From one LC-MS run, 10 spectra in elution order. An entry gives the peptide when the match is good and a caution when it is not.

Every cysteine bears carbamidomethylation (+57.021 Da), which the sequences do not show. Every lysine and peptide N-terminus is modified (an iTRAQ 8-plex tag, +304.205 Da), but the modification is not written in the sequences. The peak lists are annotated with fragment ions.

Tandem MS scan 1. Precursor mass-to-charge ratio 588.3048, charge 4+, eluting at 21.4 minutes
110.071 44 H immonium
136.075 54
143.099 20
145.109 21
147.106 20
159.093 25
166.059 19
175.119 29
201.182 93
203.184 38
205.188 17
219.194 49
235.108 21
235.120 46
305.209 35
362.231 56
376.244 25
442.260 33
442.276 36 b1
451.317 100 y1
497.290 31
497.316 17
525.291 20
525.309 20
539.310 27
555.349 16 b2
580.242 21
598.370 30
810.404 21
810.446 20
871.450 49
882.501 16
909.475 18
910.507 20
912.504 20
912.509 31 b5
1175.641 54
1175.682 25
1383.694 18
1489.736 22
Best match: HILDEIENGGPAAM(+15.99)MK (possible); else HILDEIENGGPAAMM(+15.99)K (possible)
Source protein: Ankyrin repeat domain-containing protein 2B (Ahy_A05g021723, A0A445CY91); Protein positions: 164-179

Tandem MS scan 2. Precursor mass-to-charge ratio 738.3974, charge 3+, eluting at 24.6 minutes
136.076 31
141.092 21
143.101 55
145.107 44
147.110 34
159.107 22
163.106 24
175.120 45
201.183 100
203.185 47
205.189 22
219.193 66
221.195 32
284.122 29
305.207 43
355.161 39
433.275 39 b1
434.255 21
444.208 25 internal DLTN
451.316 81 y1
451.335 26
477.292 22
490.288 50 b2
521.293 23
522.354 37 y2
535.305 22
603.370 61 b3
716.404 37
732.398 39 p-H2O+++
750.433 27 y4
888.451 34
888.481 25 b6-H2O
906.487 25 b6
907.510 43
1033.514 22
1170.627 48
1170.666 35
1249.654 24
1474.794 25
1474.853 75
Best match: QGLESSVEDLTNNAK (confident)
Calculated mass: 2212.1797 Da; Share of listed intensity explained: 27%; Source protein: WIT1/2 N-terminal helical bundle domain-containing protein (Ahy_B03g067677, A0A445A7H2); Protein positions: 390-404; Stretches of unproven order: E4-S6, V7-T11

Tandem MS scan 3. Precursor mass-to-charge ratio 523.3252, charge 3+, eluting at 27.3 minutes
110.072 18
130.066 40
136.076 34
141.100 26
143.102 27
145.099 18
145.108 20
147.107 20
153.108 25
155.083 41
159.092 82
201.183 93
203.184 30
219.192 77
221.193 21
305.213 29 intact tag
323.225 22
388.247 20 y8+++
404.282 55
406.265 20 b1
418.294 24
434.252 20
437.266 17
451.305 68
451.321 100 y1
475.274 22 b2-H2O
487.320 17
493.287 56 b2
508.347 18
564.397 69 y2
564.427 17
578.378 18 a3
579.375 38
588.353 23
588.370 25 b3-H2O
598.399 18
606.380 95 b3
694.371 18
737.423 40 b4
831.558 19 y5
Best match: TSLMPGILK (confident)
Calculated mass: 1566.9629 Da; Share of listed intensity explained: 36%; Stretches of unproven order: P5-I7

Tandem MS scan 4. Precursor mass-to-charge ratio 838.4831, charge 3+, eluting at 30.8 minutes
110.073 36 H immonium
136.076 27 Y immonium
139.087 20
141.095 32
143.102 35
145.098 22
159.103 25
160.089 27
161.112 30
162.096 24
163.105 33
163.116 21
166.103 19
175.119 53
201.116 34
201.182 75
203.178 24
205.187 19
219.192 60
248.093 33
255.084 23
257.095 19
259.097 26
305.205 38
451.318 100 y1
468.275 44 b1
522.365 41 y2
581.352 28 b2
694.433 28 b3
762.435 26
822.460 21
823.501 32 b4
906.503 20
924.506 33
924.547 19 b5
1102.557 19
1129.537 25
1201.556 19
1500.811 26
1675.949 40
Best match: YLLETPYALTGTHNLAK (probable)
Calculated mass: 2512.4151 Da; Share of listed intensity explained: 28%; Source protein: PsbP C-terminal domain-containing protein (Ahy_A10g047382, A0A445B2D4); Protein positions: 204-220; Stretches of unproven order: P6-L15

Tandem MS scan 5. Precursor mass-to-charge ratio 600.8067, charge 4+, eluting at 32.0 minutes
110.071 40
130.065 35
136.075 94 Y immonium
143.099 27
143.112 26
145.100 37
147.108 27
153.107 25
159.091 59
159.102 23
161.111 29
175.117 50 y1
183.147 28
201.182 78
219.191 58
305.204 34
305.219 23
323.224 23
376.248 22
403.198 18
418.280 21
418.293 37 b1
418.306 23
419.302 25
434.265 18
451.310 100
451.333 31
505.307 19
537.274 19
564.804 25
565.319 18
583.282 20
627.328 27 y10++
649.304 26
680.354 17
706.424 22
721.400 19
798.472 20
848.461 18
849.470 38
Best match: IIEGDAEDLPFRTDYADR (possible)

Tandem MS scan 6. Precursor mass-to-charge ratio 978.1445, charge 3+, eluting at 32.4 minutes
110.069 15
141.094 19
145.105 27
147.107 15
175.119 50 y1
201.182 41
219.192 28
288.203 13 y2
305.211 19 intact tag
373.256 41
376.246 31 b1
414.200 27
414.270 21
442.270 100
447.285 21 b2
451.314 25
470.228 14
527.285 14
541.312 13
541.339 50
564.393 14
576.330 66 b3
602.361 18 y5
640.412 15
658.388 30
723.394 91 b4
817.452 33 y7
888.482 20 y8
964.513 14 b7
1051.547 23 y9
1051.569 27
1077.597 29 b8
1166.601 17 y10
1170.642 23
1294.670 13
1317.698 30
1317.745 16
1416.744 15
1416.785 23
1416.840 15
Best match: AAEFPSGLDESTEQDYASQSNLLR (confident)
Calculated mass: 2931.4041 Da; Share of listed intensity explained: 40%; Source protein: acylaminoacyl-peptidase (Ahy_B02g060597, A0A445AJ02); Protein positions: 6-29; Stretches of unproven order: P5-G7, D9-Q14, S18-Q19, S20-L22
Probable co-eluting peptide: HVVFGQVVEGLDVVR, charge 2, m/z 979.06; its peaks: 373.256 [y3], 541.339 [b2], 640.412 [b3], 658.388 [y6], 1170.642 [y11], 1416.785 [y13]

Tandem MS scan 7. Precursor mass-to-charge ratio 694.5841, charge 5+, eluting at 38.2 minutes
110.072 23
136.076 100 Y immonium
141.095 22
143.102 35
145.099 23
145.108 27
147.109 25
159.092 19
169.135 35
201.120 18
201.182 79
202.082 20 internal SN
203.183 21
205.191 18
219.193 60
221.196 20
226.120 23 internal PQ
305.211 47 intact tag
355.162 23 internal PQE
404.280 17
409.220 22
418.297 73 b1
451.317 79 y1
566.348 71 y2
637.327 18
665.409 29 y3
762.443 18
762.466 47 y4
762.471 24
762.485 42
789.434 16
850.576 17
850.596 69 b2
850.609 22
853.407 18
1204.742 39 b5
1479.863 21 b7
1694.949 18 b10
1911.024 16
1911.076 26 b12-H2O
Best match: LKPQEFQGGTFSISNLGMYPVDK (probable)
Calculated mass: 3467.8891 Da; Share of listed intensity explained: 51%; Source protein: Acetyltransferase component of pyruvate dehydrogenase complex (Ahy_B09g098673, A0A444XRV9); Protein positions: 538-560; Stretches of unproven order: P3-E5, F6-Q7, G8-T10, F11-Y19
Probable co-eluting peptide: LGQGEQELATDLDFSR, charge 3, m/z 695.02; its peaks: 409.220 [y3], 637.327 [y5], 789.434 [b5], 853.407 [y7]

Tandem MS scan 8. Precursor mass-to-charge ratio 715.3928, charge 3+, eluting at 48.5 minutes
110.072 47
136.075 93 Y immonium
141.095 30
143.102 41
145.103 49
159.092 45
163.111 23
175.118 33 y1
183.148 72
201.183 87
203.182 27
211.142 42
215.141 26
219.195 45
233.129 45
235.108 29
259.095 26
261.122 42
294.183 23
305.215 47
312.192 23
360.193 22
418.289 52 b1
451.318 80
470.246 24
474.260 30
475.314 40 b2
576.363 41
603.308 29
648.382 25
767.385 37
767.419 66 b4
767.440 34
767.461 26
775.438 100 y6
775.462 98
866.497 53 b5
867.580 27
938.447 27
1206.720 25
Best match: LGYEVFEQVPYVQLR (probable)
Calculated mass: 2143.1620 Da; Share of listed intensity explained: 25%; Stretches of unproven order: Y3-E4, F6-V9, P10-L14

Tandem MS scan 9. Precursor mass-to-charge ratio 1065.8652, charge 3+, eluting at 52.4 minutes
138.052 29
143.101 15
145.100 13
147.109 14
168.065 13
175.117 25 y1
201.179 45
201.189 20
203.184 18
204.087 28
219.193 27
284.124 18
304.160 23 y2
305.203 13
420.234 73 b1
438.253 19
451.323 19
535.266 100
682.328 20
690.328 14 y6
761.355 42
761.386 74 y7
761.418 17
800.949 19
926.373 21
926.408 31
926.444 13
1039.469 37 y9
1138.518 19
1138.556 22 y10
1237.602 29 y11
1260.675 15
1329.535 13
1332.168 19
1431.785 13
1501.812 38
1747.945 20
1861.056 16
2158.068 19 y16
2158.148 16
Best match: DNFEDLPEKFDVVYDAVGETER (probable)
Calculated mass: 3194.5869 Da; Share of listed intensity explained: 30%; Stretches of unproven order: N2-L6, P7-D11, Y14-D15, V17-T20

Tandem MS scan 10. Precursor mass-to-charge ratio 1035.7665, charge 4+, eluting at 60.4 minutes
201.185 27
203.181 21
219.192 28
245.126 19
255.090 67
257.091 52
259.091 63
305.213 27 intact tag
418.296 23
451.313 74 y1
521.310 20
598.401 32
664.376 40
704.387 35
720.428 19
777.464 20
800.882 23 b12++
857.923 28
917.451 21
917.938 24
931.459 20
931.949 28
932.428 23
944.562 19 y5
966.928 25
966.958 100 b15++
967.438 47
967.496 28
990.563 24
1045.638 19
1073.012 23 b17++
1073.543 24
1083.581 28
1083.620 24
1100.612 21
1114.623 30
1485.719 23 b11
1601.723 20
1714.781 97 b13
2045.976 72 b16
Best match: TDNLLEHGGEDDNFAIVFAAMGVNMETAQFFK (probable)
Calculated mass: 4139.0230 Da; Share of listed intensity explained: 34%; Stretches of unproven order: T1-D11, F14-A15, F18-T27, A28-F31

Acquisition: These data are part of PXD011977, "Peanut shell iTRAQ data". This one is from Arachis hypogaea. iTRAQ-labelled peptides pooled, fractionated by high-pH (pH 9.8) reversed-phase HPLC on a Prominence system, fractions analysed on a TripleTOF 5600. Sample details: run type: fraction series; material: shell; extract: high-pH reversed-phase peptide fraction; itraq channels: mixed treatment conditions. Protease used: trypsin. Data acquired on TripleTOF 5600.